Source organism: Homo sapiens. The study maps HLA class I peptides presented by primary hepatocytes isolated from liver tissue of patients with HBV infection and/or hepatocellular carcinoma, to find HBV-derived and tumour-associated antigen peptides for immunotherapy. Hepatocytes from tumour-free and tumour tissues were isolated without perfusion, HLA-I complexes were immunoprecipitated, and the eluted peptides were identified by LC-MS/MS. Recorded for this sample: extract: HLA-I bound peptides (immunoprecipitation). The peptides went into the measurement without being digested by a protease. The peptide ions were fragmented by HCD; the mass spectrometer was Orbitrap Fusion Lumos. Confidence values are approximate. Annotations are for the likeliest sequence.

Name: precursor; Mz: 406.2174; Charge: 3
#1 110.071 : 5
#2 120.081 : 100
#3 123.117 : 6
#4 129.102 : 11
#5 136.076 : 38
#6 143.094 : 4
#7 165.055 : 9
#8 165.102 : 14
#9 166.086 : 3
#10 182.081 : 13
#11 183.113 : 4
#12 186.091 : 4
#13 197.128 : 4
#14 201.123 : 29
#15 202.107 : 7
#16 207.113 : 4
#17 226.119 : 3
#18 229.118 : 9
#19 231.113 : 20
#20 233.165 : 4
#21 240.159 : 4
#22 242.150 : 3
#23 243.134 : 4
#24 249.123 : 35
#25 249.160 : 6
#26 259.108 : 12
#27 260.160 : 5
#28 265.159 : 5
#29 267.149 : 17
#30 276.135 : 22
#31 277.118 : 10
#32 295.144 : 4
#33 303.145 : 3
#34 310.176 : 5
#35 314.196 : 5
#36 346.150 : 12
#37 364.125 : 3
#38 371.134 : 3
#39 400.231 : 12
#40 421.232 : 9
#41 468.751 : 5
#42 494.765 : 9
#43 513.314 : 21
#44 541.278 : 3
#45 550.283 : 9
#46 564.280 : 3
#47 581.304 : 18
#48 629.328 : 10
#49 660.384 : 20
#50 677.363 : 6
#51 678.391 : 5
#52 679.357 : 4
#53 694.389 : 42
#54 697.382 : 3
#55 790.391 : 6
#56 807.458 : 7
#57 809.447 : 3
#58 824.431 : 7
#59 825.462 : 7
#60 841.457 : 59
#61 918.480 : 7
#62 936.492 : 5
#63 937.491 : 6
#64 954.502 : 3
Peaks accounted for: immonium F at 120.081; immonium Y at 136.076; y_1 at 182.081; a_2 at 201.123; b_2 at 229.118; internal EF-CO at 249.123; internal EF-H2O at 259.108; internal FF-CO at 267.149; internal EF at 277.118; internal FF at 295.144; y_2 at 310.176; internal RDK at 400.231; y_6²⁺ at 421.232; y_7²⁺ at 494.765; internal IRDK at 513.314; y_8-H2O²⁺ at 550.283; y_4-NH3 at 564.280; y_4 at 581.304; y_5-NH3 at 677.363; y_5 at 694.389; y_6-NH3 at 824.431; y_6 at 841.457
Top candidate: VEFFIRDKY (confident)
Mods: none
Theoretical neutral mass: 1215.6288 Da
Mass error: +1.3 ppm
Explained intensity: 63%
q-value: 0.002
Protein match: Stromal membrane-associated protein 1 (SMAP1, Q8IYB5)
Protein positions: 115-123
Taxon: Homo sapiens
Measured neutral mass: 1215.630 Da
Order not shown by the fragments: V1-E2, R6-D7